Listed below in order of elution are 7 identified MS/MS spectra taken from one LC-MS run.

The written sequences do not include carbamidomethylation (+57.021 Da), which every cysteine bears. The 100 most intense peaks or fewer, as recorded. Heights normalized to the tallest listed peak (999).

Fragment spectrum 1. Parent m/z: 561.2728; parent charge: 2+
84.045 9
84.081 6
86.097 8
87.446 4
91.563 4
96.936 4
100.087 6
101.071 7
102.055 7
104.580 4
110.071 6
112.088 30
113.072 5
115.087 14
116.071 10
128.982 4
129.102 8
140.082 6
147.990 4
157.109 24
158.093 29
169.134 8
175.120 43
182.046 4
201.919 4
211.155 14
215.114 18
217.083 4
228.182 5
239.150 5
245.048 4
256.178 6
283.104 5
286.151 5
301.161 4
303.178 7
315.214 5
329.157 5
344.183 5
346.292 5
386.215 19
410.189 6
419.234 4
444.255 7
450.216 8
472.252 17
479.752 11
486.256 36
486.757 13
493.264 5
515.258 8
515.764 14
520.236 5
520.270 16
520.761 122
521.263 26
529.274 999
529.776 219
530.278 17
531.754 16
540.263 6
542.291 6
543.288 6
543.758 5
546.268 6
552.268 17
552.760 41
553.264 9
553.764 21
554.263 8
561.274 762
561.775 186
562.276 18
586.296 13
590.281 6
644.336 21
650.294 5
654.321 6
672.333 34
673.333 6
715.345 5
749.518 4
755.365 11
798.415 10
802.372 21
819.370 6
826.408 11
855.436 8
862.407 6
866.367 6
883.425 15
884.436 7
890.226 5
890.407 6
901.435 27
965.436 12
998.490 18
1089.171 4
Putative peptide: RVSEAEM[Oxidation]AGR
Conf.: highly likely, 90%
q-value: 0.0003
Protein: Fibulin-2 (FBLN2, P98095)
Order taken from the database: S3-E4
Identified fragments: precursor-CH4SO++ (529.274), precursor++ (561.274), precursor-CH4SO++ isotope (529.776), precursor++ isotope (561.775), y1 (175.120), precursor-NH3++ (552.760), b6 (672.333), Imm-R-NH3 (112.088), y1-NH3 (158.093), y9-CH4SO (901.435), y1-H2O (157.109), y8-CH4SO (802.372), a6 (644.336), y4-CH4SO (386.215), y2-NH3 (215.114), precursor++ 2nd isotope (562.276), b4 (472.252), precursor-CH4SO++ 2nd isotope (530.278), precursor-H2O++ (552.268), b9-CH4SO (883.425), y6-CH4SO (586.296), y9 (965.436), b8-CH4SO (826.408), b7-CH4SO (755.365), precursor-NH3++ isotope (553.264), Imm-E-H2O (84.045), y4 (450.216), y5-CH4SO (515.258), Imm-E (102.055), b9-CH4SO isotope (884.436), a4 (444.255), y3 (303.178), b5 (543.288), b8 (890.407), b7++ (410.189), b7 (819.370), b6 isotope (673.333), a8 (862.407), y8 (866.367), b6-H2O (654.321), b2 (256.178), y6 (650.294), y3-NH3 (286.151), a2 (228.182), b2-NH3 (239.150), a3 (315.214)

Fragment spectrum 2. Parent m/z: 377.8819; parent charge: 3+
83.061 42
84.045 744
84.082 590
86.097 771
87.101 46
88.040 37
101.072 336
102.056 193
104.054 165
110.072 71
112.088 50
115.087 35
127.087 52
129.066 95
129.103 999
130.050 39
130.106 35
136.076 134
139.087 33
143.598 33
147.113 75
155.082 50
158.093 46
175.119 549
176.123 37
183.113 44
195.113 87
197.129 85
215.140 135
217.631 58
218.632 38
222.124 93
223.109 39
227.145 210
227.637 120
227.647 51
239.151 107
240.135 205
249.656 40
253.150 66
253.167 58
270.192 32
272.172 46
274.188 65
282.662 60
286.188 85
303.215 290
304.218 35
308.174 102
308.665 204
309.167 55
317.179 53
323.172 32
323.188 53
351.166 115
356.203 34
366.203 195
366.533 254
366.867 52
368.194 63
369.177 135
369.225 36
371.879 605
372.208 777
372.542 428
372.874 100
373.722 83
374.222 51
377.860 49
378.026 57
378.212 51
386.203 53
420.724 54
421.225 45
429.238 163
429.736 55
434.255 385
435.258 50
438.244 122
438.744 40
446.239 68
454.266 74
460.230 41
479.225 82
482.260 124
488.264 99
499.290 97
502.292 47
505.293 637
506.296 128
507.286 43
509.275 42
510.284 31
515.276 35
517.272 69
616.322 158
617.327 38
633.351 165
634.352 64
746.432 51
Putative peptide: QKEIQAMKR
Conf.: almost certain, 99%
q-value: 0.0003
Protein: Spectrin alpha chain, erythrocytic 1 (SPTA1, P02549)
Order taken from the database: none
Identified fragments: precursor-NH3+++ (372.208), Imm-L/I (86.097), Imm-E-H2O (84.045), y4 (505.293), precursor-H2O+++ (371.879), Imm-K-NH3 (84.082), y1 (175.119), precursor-NH3+++ isotope (372.542), y3 (434.255), a1 (101.072), y2 (303.215), b2-NH3 (240.135), y5-NH3++ (308.665), Imm-E (102.056), Imm-M (104.054), y5 (633.351), y7-H2O++ (429.238), y5-NH3 (616.322), b3-NH3 (369.177), y4 isotope (506.296), b4-NH3 (482.260), y7++ (438.244), b2-H2O (239.151), precursor-NH3+++ 2nd isotope (372.874), y4-NH3 (488.264), b4 (499.290), y2-NH3 (286.188), y6++ (373.722), y4++ (253.150), y5 isotope (634.352), b3-H2O (368.194), y3++ (217.631), y7-H2O++ isotope (429.736), y5-NH3++ isotope (309.167), y5++ (317.179), b3 (386.203), y6++ isotope (374.222), y6 (746.432), y3 isotope (435.258), Imm-R-NH3 (112.088), y8++ (502.292), Imm-L/I isotope (87.101), y1-NH3 (158.093), y7++ isotope (438.744), y5-NH3 isotope (617.327), y1 isotope (176.123), y2 isotope (304.218), y2-NH3++ (143.598)

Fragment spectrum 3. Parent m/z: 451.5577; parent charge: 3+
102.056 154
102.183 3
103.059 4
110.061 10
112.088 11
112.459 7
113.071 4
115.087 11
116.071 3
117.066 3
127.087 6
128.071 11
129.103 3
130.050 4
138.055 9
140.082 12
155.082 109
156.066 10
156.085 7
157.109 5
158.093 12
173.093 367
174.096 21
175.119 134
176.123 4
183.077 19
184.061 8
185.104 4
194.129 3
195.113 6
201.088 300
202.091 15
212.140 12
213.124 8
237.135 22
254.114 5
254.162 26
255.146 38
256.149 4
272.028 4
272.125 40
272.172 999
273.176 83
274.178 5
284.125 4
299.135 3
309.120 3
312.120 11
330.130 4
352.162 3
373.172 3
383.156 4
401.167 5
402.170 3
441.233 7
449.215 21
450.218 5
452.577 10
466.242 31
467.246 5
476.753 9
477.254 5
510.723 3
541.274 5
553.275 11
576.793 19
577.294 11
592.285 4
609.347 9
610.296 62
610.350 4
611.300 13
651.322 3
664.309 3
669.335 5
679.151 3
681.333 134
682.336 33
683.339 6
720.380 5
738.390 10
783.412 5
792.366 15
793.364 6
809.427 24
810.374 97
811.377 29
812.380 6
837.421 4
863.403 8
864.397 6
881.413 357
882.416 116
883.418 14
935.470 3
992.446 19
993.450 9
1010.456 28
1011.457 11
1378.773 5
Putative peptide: AEAEAGSPRPDPR
Conf.: highly likely, 90%
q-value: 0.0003
Protein: Epiplakin (EPPK1, P58107)
Order taken from the database: A1-E2, G6-D11
Identified fragments: y2 (272.172), a2 (173.093), b2 (201.088), Imm-E (102.056), y1 (175.119), y2 isotope (273.176), b3 (272.125), y2-NH3 (255.146), y4-H2O (466.242), y2-H2O (254.162), a2 isotope (174.096), b2-H2O (183.077), y11++ (576.793), b2 isotope (202.091), y1-NH3 (158.093), int(EAE-H2O) (312.120), y11++ isotope (577.294), Imm-R-NH3 (112.088), y9++ (476.753), y8++ (441.233), y2 2nd isotope (274.178), y4-H2O isotope (467.246), b3-H2O (254.114), y1-H2O (157.109), y9++ isotope (477.254), y10++ (541.274), b4 (401.167), y6-NH3 (720.380), y1 isotope (176.123), int(EAE) (330.130), Imm-E isotope (103.059), y2-NH3 isotope (256.149), b4-H2O (383.156), y9-NH3 (935.470), b4 isotope (402.170), a4 (373.172)

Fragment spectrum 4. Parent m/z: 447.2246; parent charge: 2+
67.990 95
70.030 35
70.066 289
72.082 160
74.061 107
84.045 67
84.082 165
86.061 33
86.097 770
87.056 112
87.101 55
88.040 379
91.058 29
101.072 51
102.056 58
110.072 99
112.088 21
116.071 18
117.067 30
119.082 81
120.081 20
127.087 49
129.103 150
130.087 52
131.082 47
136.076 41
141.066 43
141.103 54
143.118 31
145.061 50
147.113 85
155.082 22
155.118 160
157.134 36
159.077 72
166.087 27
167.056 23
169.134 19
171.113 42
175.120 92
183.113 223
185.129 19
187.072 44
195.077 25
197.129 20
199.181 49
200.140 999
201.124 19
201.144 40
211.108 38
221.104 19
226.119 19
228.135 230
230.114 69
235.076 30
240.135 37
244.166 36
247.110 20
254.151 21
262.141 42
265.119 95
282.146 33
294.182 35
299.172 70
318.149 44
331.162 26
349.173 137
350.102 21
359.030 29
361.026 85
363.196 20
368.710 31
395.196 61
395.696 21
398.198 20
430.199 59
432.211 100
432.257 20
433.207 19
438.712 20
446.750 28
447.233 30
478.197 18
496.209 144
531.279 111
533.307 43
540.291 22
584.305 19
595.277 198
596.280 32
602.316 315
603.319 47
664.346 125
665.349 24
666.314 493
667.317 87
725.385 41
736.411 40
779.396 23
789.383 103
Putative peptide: NLAVM[Oxidation]SDK
Conf.: almost certain, 99%
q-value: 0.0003
Protein: Spectrin alpha chain, erythrocytic 1 (SPTA1, P02549)
Order taken from the database: none
Identified fragments: a2 (200.140), Imm-L/I (86.097), y6 (666.314), Imm-D (88.040), y6-CH4SO (602.316), b2 (228.135), y5 (595.277), Imm-K-NH3 (84.082), Imm-V (72.082), y1-H2O (129.103), y4 (496.209), y3 (349.173), a1 (87.056), y5-CH4SO (531.279), y4-CH4SO (432.211), y6 isotope (667.317), y1 (147.113), b3 (299.172), Imm-L/I isotope (87.101), y1-NH3 (130.087), y6-CH4SO isotope (603.319), int(AVM[Oxidation]) (318.149), y2 (262.141), int(AV) (171.113), a2 isotope (201.144), b2-NH3 (211.108), int(LA-CO) (157.134), b3-NH3 (282.146), y5 isotope (596.280), int(AV-CO) (143.118), int(M[Oxidation]S) (235.076), y3-H2O (331.162), y7 (779.396), int(M[Oxidation]SD) (350.102), precursor-NH3++ (438.712), int(VM[Oxidation]) (247.110), int(LA) (185.129), y4-H2O (478.197)

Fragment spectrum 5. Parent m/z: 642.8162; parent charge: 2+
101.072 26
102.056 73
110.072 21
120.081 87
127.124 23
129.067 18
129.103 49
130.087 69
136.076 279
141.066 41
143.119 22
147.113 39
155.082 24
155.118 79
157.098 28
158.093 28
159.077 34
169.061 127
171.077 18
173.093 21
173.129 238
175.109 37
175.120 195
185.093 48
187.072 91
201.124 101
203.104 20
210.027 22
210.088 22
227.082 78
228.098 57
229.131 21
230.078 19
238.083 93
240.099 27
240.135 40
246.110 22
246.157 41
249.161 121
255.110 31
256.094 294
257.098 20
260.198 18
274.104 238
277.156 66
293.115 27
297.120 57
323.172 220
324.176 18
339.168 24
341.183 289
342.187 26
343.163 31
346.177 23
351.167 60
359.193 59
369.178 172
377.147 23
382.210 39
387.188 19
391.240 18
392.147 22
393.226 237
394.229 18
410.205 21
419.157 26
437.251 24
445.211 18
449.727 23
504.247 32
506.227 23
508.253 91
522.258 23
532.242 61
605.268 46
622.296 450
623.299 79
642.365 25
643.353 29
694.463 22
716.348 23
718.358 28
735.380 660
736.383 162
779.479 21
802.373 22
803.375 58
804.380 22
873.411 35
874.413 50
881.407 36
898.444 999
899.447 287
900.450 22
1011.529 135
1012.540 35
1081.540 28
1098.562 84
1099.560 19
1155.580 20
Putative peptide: EGSIYLNDFAR
Conf.: almost certain, 99%
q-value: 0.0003
Protein: Stabilin-1 (STAB1, Q9NY15)
Order taken from the database: none
Identified fragments: y7 (898.444), y6 (735.380), y5 (622.296), b3-H2O (256.094), y7 isotope (899.447), Imm-Y (136.076), b3 (274.104), int(SI-CO) (173.129), y3 (393.226), y1 (175.120), b4-H2O (369.178), y6 isotope (736.383), y8 (1011.529), b2-H2O (169.061), int(IY-CO) (249.161), int(SI) (201.124), b2 (187.072), y4 (508.253), Imm-F (120.081), y9 (1098.562), y5 isotope (623.299), a1 (102.056), int(IY) (277.156), b5-H2O (532.242), a4 (359.193), y5-NH3 (605.268), y2 (246.157), y8 isotope (1012.540), a2 (159.077), int(LND) (343.163), y6-NH3 (718.358), y9-NH3 (1081.540), y1-NH3 (158.093), int(NDF) (377.147), y7++ (449.727), int(YLND) (506.227), a3 (246.110), y7 2nd isotope (900.450), y2-NH3 (229.131), b3-H2O isotope (257.098), y10 (1155.580), y9 isotope (1099.560), int(ND) (230.078), b4 (387.188), y3 isotope (394.229)

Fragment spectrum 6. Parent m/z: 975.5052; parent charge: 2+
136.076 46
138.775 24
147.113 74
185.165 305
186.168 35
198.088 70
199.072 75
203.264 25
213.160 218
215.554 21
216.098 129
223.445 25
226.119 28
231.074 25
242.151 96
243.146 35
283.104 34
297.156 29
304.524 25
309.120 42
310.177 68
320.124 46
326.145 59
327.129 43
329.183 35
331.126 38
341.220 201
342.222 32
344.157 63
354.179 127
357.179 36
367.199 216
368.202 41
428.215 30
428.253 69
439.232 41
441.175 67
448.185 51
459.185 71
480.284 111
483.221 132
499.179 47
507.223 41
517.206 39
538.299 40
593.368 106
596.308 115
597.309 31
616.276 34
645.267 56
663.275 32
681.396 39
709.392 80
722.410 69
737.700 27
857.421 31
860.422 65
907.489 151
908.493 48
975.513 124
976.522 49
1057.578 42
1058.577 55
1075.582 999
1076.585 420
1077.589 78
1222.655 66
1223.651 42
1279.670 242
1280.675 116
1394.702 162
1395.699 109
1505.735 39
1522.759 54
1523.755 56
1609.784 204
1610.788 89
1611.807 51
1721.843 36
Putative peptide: VIQSQDGFPAGQELLGYK
Conf.: almost certain, 99%
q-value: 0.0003
Protein: Desmocollin-1 (DSC1, Q08554)
Order taken from the database: V1-I2, P9-A10, G11-Q12
Identified fragments: y10 (1075.582), y10 isotope (1076.585), a2 (185.165), y12 (1279.670), b2 (213.160), y3 (367.199), y15 (1609.784), b3 (341.220), y13 (1394.702), y8 (907.489), int(PAGQE) (483.221), int(QS) (216.098), int(PAGQ) (354.179), y12 isotope (1280.675), int(PAGQEL) (596.308), y4 (480.284), y13 isotope (1395.699), y5 (593.368), int(IQ) (242.151), y15 isotope (1610.788), y10 2nd isotope (1077.589), y1 (147.113), int(QSQD) (459.185), int(QS-H2O) (198.088), b4 (428.253), y6 (722.410), y2 (310.177), y11 (1222.655), y16-H2O++ (860.422), int(QSQ) (344.157), int(QSQ-H2O) (326.145), y14 isotope (1523.755), y10-H2O isotope (1058.577), y14 (1522.759), int(QDGF) (448.185), y8 isotope (908.493), Imm-Y (136.076), int(DGF) (320.124), y10-H2O (1057.578), y11 isotope (1223.651), y3 isotope (368.202), y10++ (538.299), y14-NH3 (1505.735), int(SQD) (331.126), int(IQS) (329.183), a2 isotope (186.168), b3 isotope (342.222), int(PAGQEL) isotope (597.309), b8-H2O (857.421), int(GQEL) (428.215), int(PAG) (226.119)

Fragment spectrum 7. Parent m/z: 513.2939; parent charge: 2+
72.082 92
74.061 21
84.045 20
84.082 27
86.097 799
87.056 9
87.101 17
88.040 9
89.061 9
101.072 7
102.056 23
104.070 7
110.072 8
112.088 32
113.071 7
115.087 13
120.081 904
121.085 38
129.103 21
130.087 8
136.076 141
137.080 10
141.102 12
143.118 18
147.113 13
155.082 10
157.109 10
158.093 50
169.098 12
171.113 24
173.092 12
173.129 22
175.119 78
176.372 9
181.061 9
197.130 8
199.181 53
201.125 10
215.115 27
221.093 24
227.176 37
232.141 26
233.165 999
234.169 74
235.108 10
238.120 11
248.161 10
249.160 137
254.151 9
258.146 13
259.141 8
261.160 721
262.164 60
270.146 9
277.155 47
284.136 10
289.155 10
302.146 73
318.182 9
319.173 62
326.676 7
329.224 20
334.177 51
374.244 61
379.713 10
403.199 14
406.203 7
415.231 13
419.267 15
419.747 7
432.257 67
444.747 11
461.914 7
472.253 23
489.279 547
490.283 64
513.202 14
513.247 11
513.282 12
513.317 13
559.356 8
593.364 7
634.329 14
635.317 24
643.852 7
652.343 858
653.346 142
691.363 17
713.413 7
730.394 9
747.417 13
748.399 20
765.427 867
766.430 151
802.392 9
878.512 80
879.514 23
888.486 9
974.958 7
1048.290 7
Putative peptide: FLLYGLSGR
Conf.: almost certain, 99%
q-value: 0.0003
Protein: Tenascin-X (TNXB, P22105)
Order taken from the database: none
Identified fragments: a2 (233.165), Imm-F (120.081), y7 (765.427), y6 (652.343), Imm-L/I (86.097), b2 (261.160), y5 (489.279), y7 isotope (766.430), y6 isotope (653.346), Imm-Y (136.076), int(LY-CO) (249.160), y8 (878.512), y1 (175.119), a2 isotope (234.169), y3-NH3 (302.146), y4 (432.257), y5 isotope (490.283), y3 (319.173), b3 (374.244), b2 isotope (262.164), int(LL-CO) (199.181), int(LYG) (334.177), y1-NH3 (158.093), int(LY) (277.155), Imm-F isotope (121.085), int(LL) (227.176), Imm-R-NH3 (112.088), y2-NH3 (215.115), y2 (232.141), y6-NH3 (635.317), int(GL) (171.113), int(YG) (221.093), y5-NH3 (472.253), y8 isotope (879.514), int(LS-CO) (173.129), y7-NH3 (748.399), int(GL-CO) (143.118), Imm-L/I isotope (87.101), y6-H2O (634.329), y4-NH3 (415.231), int(GLS) (258.146), y7-H2O (747.417), int(LS) (201.125), Imm-Y isotope (137.080), y1-H2O (157.109), y6++ (326.676)

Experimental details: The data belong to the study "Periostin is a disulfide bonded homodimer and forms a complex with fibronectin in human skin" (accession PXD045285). Origin (species): Homo sapiens. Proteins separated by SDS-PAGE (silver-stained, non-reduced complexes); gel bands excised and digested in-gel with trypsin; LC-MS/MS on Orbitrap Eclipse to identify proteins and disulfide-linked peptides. The sample: material: skin; fraction: upper gel band. Proteolysis: trypsin. MS/MS on Orbitrap Eclipse, fragmentation by HCD.